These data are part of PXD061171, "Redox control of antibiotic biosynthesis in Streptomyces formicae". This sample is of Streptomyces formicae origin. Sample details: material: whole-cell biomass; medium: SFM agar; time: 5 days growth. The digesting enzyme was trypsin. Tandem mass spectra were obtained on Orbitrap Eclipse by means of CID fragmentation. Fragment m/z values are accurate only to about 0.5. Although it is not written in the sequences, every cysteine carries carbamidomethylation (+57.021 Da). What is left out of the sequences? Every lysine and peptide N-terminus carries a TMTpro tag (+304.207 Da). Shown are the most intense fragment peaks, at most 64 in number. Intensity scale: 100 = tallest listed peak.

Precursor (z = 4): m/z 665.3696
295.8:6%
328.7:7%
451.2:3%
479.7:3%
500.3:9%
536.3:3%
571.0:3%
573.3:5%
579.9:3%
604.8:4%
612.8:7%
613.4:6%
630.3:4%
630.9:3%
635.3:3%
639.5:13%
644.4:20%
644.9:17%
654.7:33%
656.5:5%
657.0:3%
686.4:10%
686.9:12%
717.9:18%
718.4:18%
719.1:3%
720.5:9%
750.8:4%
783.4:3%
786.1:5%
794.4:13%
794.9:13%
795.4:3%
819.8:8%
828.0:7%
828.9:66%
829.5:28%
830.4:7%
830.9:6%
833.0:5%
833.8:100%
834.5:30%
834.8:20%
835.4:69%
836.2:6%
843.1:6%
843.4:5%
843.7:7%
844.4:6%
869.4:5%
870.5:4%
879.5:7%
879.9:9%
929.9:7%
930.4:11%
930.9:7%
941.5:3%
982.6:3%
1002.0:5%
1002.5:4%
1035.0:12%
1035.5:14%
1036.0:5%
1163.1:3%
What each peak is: 500.3 -> y(4), 612.8 -> y(10)^2, 644.4 -> b(9)^2, 656.5 -> y(5), 686.4 -> y(11)^2, 717.9 -> b(10)^2, 720.5 -> b(16)^3, 750.8 -> y(12)^2, 783.4 -> b(4)-NH3, 794.9 -> y(13)^2, 828.9 -> b(19)^3, 879.9 -> y(15)^2, 930.4 -> y(16)^2, 941.5 -> b(6)-NH3, 982.6 -> y(8)-NH3, 1035.5 -> y(18)^2
Best match: REPITGISEFPQLTERPVER
P(correct): 99%
Close rivals: none close
Elemental formula: C111[13C]7H193N31[15N]2O36
Monoisotopic mass: 2657.4462 Da
Mass error: +1.2 ppm
Bond coverage: 10 of 19
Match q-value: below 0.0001
Measured neutral mass: 2657.449 Da